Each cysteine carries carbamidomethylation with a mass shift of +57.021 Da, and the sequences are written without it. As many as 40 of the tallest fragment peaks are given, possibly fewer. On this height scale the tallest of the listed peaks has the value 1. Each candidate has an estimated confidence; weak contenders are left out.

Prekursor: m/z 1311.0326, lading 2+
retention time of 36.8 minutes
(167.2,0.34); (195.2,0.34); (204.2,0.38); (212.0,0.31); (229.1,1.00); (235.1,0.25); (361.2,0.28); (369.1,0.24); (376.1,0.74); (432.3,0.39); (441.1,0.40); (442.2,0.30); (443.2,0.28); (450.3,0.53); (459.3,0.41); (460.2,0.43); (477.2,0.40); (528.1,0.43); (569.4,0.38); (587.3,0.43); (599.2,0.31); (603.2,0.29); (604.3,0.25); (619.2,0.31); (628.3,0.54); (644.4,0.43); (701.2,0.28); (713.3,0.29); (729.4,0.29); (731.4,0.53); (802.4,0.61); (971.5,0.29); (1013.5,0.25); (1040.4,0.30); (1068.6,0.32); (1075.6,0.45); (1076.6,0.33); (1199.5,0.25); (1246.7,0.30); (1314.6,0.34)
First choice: NNFTCVACHPTEDCIASGHMDGK (0.90)
Modified residues: only the fixed ones
Elemental formula: C105H161N33O38S4
Precursor mass error: -2.2 ppm
Matched intensity: 50%
Cleavages seen: 10 of 22
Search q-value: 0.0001
Taxon: Homo sapiens
Observed mass: 2620.051 Da
Labelled peaks: 229.1 -> b2+, 376.1 -> b3+, 802.4 -> y8+, 731.4 -> y7+, 450.3 -> y4+, 1075.6 -> y10+, 460.2 -> b4-NH3+, 644.4 -> y6+, 587.3 -> y5+, 459.3 -> b4-H2O+, 477.2 -> b4+, 204.2 -> y2+, 1076.6 -> y10+ M+1, 212.0 -> b2-NH3+, 619.2 -> b5-H2O+, 713.3 -> y7-H2O+

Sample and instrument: The sample was sourced from Homo sapiens. Sample conditions: run type: fraction series; strain: HCCLM3; material: cultured cells; health: hepatocellular carcinoma; medium: DMEM with 10% fetal bovine serum; extract: whole-cell lysate tryptic peptides, high-pH reversed-phase fractionated; fraction: 3. Protease used: trypsin. Acquisition details: instrument Q Exactive HF, fragmentation HCD. The fragment scans are low resolution (about ±0.5 m/z).